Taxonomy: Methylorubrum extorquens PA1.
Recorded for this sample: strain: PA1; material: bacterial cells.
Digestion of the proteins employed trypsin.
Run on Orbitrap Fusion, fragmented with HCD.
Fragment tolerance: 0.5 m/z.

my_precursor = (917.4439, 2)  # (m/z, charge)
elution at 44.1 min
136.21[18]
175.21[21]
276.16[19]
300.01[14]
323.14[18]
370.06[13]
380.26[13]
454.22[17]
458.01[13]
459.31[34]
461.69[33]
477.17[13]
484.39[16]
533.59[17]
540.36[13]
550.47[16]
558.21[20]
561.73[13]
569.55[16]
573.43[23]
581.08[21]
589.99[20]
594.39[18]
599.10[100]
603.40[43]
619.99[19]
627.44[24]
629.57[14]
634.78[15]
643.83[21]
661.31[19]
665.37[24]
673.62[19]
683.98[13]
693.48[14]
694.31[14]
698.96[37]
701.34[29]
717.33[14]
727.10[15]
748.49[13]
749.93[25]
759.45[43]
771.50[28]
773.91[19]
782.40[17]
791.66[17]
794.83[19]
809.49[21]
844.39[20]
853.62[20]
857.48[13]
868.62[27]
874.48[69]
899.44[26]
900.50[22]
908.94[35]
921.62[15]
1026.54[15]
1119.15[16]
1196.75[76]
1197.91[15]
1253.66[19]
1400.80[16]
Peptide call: GASMSFGPPKDGVPTETR
Posterior probability: 99%
PTMs: none
Chemical formula: C78H124N22O27S
Monoisotopic mass: 1832.8727 Da
Bonds covered: 10 of 17
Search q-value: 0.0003
Peak labels: [(175.21, "y1 +R"), (276.16, "y2 +T"), (603.40, "y5 +PTE"), (759.45, "y7 +GV"), (874.48, "y8 +D"), (550.47, "y10^2 +PK"), (1196.75, "y11 +P"), (599.10, "y11^2"), (1253.66, "y12 +G"), (627.44, "y12^2"), (1400.80, "y13 +F"), (853.62, "y16^2 +SMS"), (857.48, "y8-17"), (717.33, "b8-18"), (908.94, "precursor-18^2"), (1197.91, "y11 13C")]